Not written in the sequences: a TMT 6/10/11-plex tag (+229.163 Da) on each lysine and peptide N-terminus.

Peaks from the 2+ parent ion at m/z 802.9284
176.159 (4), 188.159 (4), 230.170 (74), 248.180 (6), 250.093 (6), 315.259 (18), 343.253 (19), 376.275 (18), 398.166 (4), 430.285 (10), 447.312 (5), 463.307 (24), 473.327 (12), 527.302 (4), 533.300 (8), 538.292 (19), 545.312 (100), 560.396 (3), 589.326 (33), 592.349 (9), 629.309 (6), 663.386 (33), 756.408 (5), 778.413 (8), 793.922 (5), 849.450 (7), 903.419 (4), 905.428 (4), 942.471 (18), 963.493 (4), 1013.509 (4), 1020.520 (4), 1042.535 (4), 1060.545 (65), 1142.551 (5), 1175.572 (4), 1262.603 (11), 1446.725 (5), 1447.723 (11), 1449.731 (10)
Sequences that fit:
  ISDPNADAESK | 99%
Calculated monoisotopic mass: 1603.8459 Da
Matched intensity: 76%
Cleavages seen: 10 of 10
Taxon: Drosophila melanogaster
Stretches of unproven order: none
Assigned peaks:
230.17  intact tag
315.26  a1
343.25  b1
376.28  y1
398.17  int DPNA
430.29  b2
463.31  y2
527.30  b3-18
545.31  b3
592.35  y3
663.39  y4
756.41  b5
778.41  y5
793.92  precursor-18^2
849.45  y6
942.47  b7
963.49  y7
1013.51  b8
1042.54  y8-18
1060.55  y8
1142.55  b9
1175.57  y9
1262.60  y10

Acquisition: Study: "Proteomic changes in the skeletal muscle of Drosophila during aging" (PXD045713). The sample analysed here came from Drosophila melanogaster. Sample details: run type: fraction series; strain: w1118; material: thorax (skeletal muscle), male; mixed conditions: age 1 week and 8 weeks; fraction: 6. Enzyme: trypsin. The fragmentation method was HCD, and the measurements were made on Orbitrap Fusion.